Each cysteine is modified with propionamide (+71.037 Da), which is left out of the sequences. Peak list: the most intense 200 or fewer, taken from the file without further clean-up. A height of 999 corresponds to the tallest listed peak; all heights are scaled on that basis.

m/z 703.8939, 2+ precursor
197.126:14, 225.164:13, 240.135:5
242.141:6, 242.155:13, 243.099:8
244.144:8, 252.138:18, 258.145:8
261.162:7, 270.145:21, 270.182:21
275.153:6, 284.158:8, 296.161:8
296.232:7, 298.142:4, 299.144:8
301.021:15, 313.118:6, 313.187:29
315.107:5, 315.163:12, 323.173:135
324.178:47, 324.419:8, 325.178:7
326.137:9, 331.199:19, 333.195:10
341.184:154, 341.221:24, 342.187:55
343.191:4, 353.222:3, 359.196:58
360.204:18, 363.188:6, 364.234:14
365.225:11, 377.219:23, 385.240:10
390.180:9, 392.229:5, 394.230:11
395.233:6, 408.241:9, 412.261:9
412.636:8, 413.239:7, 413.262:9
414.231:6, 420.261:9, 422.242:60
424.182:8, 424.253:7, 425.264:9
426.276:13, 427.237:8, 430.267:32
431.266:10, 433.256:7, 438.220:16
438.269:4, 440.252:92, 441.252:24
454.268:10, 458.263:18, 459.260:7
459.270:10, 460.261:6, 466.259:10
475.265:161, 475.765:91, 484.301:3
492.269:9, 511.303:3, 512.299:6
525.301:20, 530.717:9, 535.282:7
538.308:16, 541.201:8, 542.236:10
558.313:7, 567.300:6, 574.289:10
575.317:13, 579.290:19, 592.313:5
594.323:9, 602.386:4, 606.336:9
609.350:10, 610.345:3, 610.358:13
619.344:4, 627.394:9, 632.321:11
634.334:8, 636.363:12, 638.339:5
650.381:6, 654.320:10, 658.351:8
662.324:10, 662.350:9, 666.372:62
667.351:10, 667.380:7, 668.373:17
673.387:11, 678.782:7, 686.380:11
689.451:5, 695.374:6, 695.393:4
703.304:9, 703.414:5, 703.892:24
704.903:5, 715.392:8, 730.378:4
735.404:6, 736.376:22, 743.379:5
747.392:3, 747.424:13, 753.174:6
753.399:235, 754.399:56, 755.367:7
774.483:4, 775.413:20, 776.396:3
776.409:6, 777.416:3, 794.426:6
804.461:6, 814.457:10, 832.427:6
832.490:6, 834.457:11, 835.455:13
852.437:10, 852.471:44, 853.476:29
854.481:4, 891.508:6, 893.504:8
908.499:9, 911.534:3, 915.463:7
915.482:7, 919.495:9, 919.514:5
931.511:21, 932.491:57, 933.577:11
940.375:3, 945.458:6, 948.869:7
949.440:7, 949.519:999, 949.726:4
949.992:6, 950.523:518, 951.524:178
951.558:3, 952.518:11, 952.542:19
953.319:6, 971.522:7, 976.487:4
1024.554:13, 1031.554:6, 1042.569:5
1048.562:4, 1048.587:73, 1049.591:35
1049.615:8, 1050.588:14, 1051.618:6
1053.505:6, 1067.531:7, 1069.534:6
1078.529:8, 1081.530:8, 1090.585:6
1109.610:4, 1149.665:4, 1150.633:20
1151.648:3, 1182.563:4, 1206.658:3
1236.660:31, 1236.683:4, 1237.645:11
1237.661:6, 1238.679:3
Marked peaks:
425.264  y3
512.299  y4
609.350  y5
666.372  y6
753.399  y7
852.471  y8
949.519  y9
475.265  y9(2+)
1048.587  y10
575.317  y11(2+)
1236.660  y12
668.373  y13(2+)
258.145  b3
359.196  b4
458.263  b5
408.241  y3-NH3
592.313  y5-NH3
735.404  y7-H2O
736.376  y7-NH3
834.457  y8-H2O
835.455  y8-NH3
931.511  y9-H2O
932.491  y9-NH3
466.259  y9-H2O(2+)
1031.554  y10-NH3
240.135  b3-H2O
341.184  b4-H2O
440.252  b5-H2O
636.363  b7-H2O
331.199  a4
430.267  a5
695.374  p-NH3(2+)
703.892  p(2+)
284.158  int PVS
342.187  b4-H2O+i
343.191  b4-H2O+2i
441.252  b5-H2O+i
459.270  b5+i
475.765  y9(2+)+i
667.380  y6+i
754.399  y7+i
853.476  y8+i
854.481  y8+2i
950.523  y9+i
951.524  y9+2i
1049.591  y10+i
1050.588  y10+2i
1237.661  y12+i
Suggested sequence: AVSTVPVSGPSHLR
Probability: 99%
Modified residues: none; Molecular formula: C61H103N19O19; Calculated mass: 1405.7678 Da; Error: +3.9 ppm; Explained intensity: 68%; From protein: Putative hydrolase DDAH2 (DDAH2, O95865); Protein positions: 160-173; Measured neutral mass: 1405.773 Da; Cleavage: one end was not made by the enzyme; Order not fixed by the main ion series: H12-R14

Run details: Sample: Homo sapiens. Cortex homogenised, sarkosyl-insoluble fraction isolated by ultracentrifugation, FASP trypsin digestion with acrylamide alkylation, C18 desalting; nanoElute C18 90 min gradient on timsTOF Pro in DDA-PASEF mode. Experimental condition: material: cerebral cortex; clinical group: Alzheimer disease; extract: sarkosyl-insoluble fraction. Proteolytic enzyme: trypsin. These spectra were measured on timsTOF Pro.